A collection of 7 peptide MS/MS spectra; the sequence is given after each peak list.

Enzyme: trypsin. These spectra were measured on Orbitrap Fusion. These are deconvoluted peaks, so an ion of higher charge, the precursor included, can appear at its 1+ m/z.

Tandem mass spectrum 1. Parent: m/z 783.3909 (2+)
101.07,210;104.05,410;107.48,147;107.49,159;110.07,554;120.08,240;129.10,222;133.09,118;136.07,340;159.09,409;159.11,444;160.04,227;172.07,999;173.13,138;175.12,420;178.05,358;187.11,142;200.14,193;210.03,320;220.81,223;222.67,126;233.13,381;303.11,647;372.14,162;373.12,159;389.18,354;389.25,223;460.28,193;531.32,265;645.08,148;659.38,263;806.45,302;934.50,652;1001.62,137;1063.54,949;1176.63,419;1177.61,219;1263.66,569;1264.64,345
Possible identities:
  NGMSLEQFQAALTR: 0.99
Calculated monoisotopic mass: 1564.7668 Da; Intensity explained: 58%; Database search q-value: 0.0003; Residues the ladder does not order: N1-G2, L12-T13
Fragment matches: 101.07 is Q immonium | 104.05 is M immonium | 120.08 is F immonium | 172.07 is b2 | 175.12 is y1 | 303.11 is b3 | 372.14 is b4-H2O | 373.12 is b4-NH3 | 389.18 is int. GMSL | 389.25 is y3 | 460.28 is y4 | 531.32 is y5 | 659.38 is y6 | 806.45 is y7 | 934.50 is y8 | 1063.54 is y9 | 1176.63 is y10 | 1263.66 is y11

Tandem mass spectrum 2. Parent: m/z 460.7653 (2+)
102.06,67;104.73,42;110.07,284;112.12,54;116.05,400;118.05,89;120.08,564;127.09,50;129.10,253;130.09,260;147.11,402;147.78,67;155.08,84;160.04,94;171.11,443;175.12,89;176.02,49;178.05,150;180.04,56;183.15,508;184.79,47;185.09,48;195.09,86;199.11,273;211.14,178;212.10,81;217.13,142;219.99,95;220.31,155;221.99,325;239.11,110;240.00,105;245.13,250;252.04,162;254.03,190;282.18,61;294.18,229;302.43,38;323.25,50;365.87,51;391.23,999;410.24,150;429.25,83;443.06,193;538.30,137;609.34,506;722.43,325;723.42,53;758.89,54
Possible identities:
  TPLAFPFK: 0.99
Calculated monoisotopic mass: 919.5167 Da; Intensity explained: 63%; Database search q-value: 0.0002; Residues the ladder does not order: none
Fragment matches: 120.08 is F immonium | 129.10 is y1-H2O | 130.09 is y1-NH3 | 147.11 is y1 | 171.11 is a2 | 183.15 is int. PL-CO | 199.11 is b2 | 211.14 is int. PL | 217.13 is int. FP-CO | 245.13 is int. FP | 282.18 is int. PLA | 294.18 is y2 | 391.23 is y3 | 410.24 is y7^2+ | 429.25 is int. PLAF | 538.30 is y4 | 609.34 is y5 | 722.43 is y6

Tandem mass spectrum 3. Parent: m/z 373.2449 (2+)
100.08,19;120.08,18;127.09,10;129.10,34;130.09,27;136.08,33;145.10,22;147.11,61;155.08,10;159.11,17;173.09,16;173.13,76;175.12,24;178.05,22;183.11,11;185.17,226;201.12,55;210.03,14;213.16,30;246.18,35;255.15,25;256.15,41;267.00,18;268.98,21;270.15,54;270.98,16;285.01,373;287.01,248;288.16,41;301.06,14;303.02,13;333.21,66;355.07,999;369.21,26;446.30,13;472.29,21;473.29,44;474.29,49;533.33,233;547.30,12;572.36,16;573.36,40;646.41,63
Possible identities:
  VISLSVK: 0.98
Calculated monoisotopic mass: 744.4745 Da; Intensity explained: 28%; Residues the ladder does not order: none
Fragment matches: 129.10 is y1-H2O | 130.09 is y1-NH3 | 147.11 is y1 | 185.17 is a2 | 213.16 is b2 | 246.18 is y2 | 270.15 is int. SLS-H2O | 288.16 is int. SLS | 333.21 is y3 | 446.30 is y4 | 533.33 is y5 | 646.41 is y6

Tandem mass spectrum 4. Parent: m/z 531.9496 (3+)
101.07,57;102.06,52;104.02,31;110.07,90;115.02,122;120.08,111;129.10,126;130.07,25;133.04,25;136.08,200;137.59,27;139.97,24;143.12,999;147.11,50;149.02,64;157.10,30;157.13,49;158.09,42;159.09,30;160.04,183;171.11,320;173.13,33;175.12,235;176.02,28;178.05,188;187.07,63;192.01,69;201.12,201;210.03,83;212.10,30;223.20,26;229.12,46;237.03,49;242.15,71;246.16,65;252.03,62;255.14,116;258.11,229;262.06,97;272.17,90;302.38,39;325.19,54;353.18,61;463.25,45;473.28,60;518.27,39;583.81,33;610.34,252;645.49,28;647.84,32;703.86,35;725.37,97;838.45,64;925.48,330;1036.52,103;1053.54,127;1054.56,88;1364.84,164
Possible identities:
  AVEGAIQSLDHNLAR: 0.99
Calculated monoisotopic mass: 1592.8271 Da; Intensity explained: 61%; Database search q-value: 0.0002; Residues the ladder does not order: A1-V2, G4-A5, N12-L13
Fragment matches: 101.07 is Q immonium | 102.06 is E immonium | 110.07 is H immonium | 143.12 is a2 | 158.09 is y1-NH3 | 171.11 is b2 | 173.13 is int. SL-CO | 175.12 is y1 | 187.07 is int. EG | 201.12 is int. SL | 229.12 is int. VE | 242.15 is int. IQ | 246.16 is y2 | 258.11 is int. EGA | 463.25 is y8^2+ | 473.28 is y4 | 518.27 is y9-H2O^2+ | 583.81 is y10^2+ | 610.34 is y5 | 647.84 is y12^2+ | 703.86 is y13-NH3^2+ | 725.37 is y6 | 838.45 is y7 | 925.48 is y8 | 1036.52 is y9-NH3 | 1053.54 is y9

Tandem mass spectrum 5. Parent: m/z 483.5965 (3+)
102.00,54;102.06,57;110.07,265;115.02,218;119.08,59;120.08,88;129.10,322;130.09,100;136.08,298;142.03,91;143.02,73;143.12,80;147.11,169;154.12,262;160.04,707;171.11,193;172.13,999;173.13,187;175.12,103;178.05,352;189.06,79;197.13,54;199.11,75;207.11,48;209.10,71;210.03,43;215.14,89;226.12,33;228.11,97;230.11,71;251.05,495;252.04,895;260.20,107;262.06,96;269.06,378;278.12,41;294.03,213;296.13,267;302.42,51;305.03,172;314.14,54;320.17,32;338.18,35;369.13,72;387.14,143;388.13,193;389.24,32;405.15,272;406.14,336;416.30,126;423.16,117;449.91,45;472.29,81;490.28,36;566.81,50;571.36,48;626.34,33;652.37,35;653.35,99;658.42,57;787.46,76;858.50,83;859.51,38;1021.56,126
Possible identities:
  TPTQYAEEIKIR: 0.90
Calculated monoisotopic mass: 1447.7671 Da; Intensity explained: 13%; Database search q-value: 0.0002; Residues the ladder does not order: T3-Q4, E8-I9, K10-I11
Fragment matches: 102.06 is E immonium | 136.08 is Y immonium | 171.11 is a2 | 175.12 is y1 | 199.11 is b2 | 416.30 is y3 | 449.91 is y11^3+ | 566.81 is y9-NH3^2+ | 658.42 is y5 | 787.46 is y6 | 858.50 is y7 | 1021.56 is y8

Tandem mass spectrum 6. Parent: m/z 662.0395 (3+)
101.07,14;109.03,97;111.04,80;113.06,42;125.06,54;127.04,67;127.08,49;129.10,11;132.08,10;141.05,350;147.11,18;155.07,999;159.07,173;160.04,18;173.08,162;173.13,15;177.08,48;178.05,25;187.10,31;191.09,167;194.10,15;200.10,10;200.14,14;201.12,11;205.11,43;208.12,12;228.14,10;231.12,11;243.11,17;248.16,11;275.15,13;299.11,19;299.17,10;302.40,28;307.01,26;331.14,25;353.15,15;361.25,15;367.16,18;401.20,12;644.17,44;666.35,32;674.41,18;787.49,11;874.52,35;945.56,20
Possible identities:
  QVAQGLSINQASLEAILTK: 0.90
Calculated monoisotopic mass: 1983.1001 Da; Intensity explained: 7%; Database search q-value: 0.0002; Residues the ladder does not order: Q1-V2, Q4-Q10, E14-I16
Fragment matches: 101.07 is a1 | 129.10 is y1-H2O | 147.11 is y1 | 200.14 is a2 | 228.14 is b2 | 248.16 is y2 | 299.17 is b3 | 361.25 is y3 | 666.35 is b7-H2O | 674.41 is y6 | 787.49 is y7 | 874.52 is y8 | 945.56 is y9

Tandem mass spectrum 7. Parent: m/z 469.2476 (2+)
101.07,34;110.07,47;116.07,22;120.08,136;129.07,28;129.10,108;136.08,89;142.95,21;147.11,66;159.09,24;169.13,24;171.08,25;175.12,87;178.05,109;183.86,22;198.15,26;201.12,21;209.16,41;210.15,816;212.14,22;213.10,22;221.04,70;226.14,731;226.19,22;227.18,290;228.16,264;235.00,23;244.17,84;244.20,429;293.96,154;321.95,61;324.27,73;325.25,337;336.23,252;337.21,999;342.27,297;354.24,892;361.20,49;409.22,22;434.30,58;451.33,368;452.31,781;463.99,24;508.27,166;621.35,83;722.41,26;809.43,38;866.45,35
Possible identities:
  AGSTLFWR: 0.90
Calculated monoisotopic mass: 936.4818 Da; Intensity explained: 8%; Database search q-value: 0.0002; Residues the ladder does not order: none
Fragment matches: 101.07 is a2 | 120.08 is F immonium | 129.07 is b2 | 159.09 is W immonium | 175.12 is y1 | 361.20 is y2 | 508.27 is y3 | 621.35 is y4 | 722.41 is y5 | 809.43 is y6 | 866.45 is y7